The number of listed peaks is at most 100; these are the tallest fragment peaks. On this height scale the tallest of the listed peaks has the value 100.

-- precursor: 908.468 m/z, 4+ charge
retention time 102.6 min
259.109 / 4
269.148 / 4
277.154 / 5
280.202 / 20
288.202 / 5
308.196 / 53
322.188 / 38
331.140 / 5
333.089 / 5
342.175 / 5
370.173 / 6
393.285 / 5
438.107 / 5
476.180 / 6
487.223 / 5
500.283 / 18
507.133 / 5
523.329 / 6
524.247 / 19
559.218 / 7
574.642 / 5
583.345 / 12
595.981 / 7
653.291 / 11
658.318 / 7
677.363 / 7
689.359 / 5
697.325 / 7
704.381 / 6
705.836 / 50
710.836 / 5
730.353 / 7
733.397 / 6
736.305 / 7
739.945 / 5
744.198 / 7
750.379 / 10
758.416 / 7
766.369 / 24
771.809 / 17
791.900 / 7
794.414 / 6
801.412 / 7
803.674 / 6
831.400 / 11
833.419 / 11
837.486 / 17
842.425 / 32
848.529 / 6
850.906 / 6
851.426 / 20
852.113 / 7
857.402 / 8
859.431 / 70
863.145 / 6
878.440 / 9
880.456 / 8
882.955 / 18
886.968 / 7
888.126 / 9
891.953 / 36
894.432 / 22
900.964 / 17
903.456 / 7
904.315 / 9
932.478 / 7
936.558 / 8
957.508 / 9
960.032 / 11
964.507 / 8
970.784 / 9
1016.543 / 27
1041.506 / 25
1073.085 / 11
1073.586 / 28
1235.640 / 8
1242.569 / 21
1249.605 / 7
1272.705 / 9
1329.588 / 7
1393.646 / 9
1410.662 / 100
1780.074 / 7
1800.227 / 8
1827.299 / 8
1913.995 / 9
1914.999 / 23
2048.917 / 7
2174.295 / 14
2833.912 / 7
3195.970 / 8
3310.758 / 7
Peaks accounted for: 308.196 is int(LPP), 322.188 is y2, 370.173 is int(PANS), 487.223 is b4, 524.247 is y4, 653.291 is y5, 697.325 is y12-NH3++, 705.836 is y12++, 750.379 is b13++, 766.369 is y6, 791.900 is b14-H2O++, 842.425 is b15-H2O++, 850.906 is y15-NH3++, 851.426 is b15++, 857.402 is b7, 859.431 is y15++, 891.953 is b16-H2O++, 894.432 is y7, 900.964 is b16++, 957.508 is b17++, 1041.506 is y8, 1242.569 is y10, 1393.646 is y12-NH3, 1410.662 is y12, 1913.995 is b17
Candidate: M[Oxidation]PIEIEQKPAQFATTVLPPIPANSFQLESDFR - 90%
Modifications: oxidation on M1
Formula: C165H256N40O50S
Calculated monoisotopic mass: 3629.8440 Da
Protein's organism: Homo sapiens
Measured neutral mass: 3629.843 Da
Order taken from the database: M1-E4, I5-Q7, K8-A13, P18-I20, P21-A22, N23-S24, S29-D30, F31-R32

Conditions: In terms of species, the sample is from Homo sapiens. Sample conditions: strain: A549; material: cells; treatment: TNF-alpha; extract: FLAG-TNF receptor complex pull-down, in-gel digestion; method: SILAC labelling; fraction: 3. Proteolytic enzyme: trypsin. Fragmentation method: HCD.